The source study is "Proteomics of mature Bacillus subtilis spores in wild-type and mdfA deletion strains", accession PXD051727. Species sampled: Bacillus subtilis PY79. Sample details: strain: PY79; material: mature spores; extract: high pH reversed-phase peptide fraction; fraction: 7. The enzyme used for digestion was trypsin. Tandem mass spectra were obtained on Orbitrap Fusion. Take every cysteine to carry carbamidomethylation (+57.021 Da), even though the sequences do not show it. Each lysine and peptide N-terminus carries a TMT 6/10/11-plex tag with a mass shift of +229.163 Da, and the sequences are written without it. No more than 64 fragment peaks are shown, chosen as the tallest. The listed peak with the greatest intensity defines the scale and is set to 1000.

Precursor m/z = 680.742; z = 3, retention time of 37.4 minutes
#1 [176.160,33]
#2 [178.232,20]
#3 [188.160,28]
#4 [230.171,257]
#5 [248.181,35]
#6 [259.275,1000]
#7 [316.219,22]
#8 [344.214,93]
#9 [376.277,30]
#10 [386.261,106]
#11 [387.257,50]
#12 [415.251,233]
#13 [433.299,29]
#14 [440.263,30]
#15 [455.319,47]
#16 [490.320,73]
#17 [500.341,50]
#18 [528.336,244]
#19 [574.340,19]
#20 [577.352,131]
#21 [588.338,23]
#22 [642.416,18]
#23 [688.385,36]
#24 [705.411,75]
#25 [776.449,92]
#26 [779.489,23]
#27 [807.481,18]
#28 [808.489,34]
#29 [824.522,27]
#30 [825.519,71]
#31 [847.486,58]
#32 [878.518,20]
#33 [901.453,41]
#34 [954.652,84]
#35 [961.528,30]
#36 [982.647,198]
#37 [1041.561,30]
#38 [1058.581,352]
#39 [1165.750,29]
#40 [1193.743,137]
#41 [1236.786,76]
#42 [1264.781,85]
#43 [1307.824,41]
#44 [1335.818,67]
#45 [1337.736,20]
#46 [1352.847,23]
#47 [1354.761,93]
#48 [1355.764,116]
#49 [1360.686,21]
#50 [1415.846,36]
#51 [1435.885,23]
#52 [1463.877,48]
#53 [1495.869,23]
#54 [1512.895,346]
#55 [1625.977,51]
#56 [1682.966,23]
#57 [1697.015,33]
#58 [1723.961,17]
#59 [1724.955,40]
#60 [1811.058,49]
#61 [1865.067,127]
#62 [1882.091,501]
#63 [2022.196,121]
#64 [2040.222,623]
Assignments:
| m/z | ion |
|---|---|
| 376.28 | y1 +K |
| 433.30 | y2 +G |
| 490.32 | y3 +G |
| 577.35 | y4 +S |
| 705.41 | y5 +Q |
| 776.45 | y6 +A |
| 847.49 | y7 +A |
| 961.53 | y8 +N |
| 1058.58 | y9 +P |
| 1415.85 | y10 +K |
| 1512.90 | y11 +P |
| 1625.98 | y12 +L |
| 1697.02 | y13 +A |
| 344.21 | b1 +N |
| 415.25 | b2 +A |
| 528.34 | b3 +L |
| 982.65 | b5 +PK |
| 1193.74 | b7 +PN |
| 1264.78 | b8 +A |
| 1335.82 | b9 +A |
| 1463.88 | b10 +Q |
| 688.39 | y5-NH3 |
| 1041.56 | y9-NH3 |
| 1495.87 | y11-NH3 |
| 316.22 | a1 |
| 387.26 | a2 |
| 500.34 | a3 |
| 954.65 | a5 |
| 1165.75 | a7 |
| 1236.79 | a8 |
| 1307.82 | a9 |
| 1435.89 | a10 |
| 2040.22 | precursor |
| 455.32 | int PK |
| 808.49 | int PKPNAA |
| 230.17 | whole tag |
Peptide matches:
1. NALPKPNAAQSGGK | 99%
Molecular formula: C81[13C]12H157N22[15N]3O25
Share of listed intensity explained: 59%
Cleavages seen: 13 of 13
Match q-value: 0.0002
Protein: Surfactin synthase subunit 2 (srfAB, Q04747)
Organism: Bacillus subtilis
Order not fixed by the main ion series: none